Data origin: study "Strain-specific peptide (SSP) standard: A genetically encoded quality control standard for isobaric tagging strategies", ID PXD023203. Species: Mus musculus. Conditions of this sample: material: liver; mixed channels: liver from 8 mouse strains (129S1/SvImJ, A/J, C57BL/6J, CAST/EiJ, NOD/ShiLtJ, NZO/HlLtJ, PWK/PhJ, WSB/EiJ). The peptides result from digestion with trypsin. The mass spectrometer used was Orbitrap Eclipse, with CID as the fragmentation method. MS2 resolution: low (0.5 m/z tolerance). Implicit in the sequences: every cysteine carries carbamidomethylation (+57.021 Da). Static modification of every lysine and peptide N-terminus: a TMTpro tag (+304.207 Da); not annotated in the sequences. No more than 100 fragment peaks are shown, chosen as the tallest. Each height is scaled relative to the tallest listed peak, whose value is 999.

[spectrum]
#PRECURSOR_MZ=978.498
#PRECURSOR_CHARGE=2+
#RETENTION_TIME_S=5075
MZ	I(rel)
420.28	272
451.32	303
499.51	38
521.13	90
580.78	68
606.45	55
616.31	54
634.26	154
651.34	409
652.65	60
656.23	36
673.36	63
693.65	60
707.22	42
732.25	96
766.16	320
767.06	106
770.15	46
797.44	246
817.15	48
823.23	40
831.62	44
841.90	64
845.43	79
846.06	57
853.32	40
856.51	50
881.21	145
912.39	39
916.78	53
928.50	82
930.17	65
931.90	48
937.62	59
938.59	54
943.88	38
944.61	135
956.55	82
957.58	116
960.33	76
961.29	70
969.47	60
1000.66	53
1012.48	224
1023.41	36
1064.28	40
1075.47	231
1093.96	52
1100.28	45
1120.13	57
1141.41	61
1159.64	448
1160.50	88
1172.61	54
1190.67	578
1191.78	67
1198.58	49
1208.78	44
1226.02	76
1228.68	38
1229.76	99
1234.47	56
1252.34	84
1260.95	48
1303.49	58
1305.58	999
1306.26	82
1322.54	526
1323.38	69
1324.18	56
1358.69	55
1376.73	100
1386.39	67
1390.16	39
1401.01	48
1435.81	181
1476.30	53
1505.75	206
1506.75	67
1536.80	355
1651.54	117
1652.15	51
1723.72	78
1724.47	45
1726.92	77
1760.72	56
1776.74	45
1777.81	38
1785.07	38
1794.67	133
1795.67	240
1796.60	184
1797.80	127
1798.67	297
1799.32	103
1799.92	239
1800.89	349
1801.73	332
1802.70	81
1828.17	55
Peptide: DTLYFMDDAEK
Confidence: confident, 99%
Lower-ranked matches: -
PTMs: only the fixed ones | Share of listed intensity explained: 54% | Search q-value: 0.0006 | Residues whose order the peaks leave open: none
What each peak is: b1 = 420.28, y1 = 451.32, b2 = 521.13, a3 = 606.45, b3-H2O = 616.31, b3 = 634.26, y3 = 651.34, y4 = 766.16, y4 isotope = 767.06, b4 = 797.44, y5 = 881.21, b5 = 944.61, p-H2O^2 = 969.47, y6 = 1012.48, b6 = 1075.47, y7 = 1159.64, y7 isotope = 1160.50, b7-H2O = 1172.61, b7 = 1190.67, b7 isotope = 1191.78, b8 = 1305.58, y8 = 1322.54, y8 isotope = 1323.38, b9-H2O = 1358.69, b9 = 1376.73, y9 = 1435.81, b10 = 1505.75, b10 isotope = 1506.75, y10 = 1536.80